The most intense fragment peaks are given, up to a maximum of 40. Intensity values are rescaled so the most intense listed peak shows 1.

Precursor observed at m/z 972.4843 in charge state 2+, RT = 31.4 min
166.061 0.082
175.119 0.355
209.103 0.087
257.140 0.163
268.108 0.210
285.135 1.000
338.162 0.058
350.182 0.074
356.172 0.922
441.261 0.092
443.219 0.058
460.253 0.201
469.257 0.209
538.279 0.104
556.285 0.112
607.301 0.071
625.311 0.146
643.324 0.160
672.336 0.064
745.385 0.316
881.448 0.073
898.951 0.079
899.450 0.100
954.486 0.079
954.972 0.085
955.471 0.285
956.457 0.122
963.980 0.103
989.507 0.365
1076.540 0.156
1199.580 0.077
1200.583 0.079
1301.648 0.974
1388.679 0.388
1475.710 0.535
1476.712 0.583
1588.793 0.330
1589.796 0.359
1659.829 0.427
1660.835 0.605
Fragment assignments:
175.119 → y1 +R
460.253 → y4 +PTS
745.385 → y7 +PST
989.507 → y9 +PF
1076.540 → y10 +S
1301.648 → y12 +PQ
1388.679 → y13 +S
1475.710 → y14 +S
1588.793 → y15 +L
1659.829 → y16 +A
898.951 → y17++ +H
285.135 → b2 +FH
356.172 → b3 +A
469.257 → b4 +L
556.285 → b5 +S
643.324 → b6 +S
955.471 → b9 +PQS
1199.580 → b11 +PF
443.219 → y4-NH3
338.162 → b3-H2O
538.279 → b5-H2O
625.311 → b6-H2O
257.140 → a2
441.261 → a4
963.980 → parent-NH3++
209.103 → HA internal
899.450 → y17++ isotope
1200.583 → b11 isotope
1476.712 → y14 isotope
1589.796 → y15 isotope
1660.835 → y16 isotope
Assignment: FHALSSPQSPFPSTPTSR - 99%
Chemical formula: C87H130N24O27; Theoretical neutral mass: 1942.9537 Da; Error: +0.2 ppm; Backbone bonds with an ion: 11 of 17; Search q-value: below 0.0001; Source protein: Signal-induced proliferation-associated 1-like protein 1 (SIPA1L1, O43166); Residues: 1560-1577

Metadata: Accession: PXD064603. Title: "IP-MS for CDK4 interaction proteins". Taxon: Homo sapiens. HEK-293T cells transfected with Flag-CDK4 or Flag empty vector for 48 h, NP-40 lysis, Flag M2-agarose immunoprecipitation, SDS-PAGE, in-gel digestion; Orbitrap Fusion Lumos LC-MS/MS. Recorded for this sample: strain: HEK-293T; material: cells; genotype: Flag empty vector; treatment: anti-Flag immunoprecipitation; time: 48 h after transfection; extract: Flag M2-agarose pull-down, SDS-PAGE. The protease used was trypsin. Fragmentation by HCD; spectra measured on Orbitrap Fusion Lumos.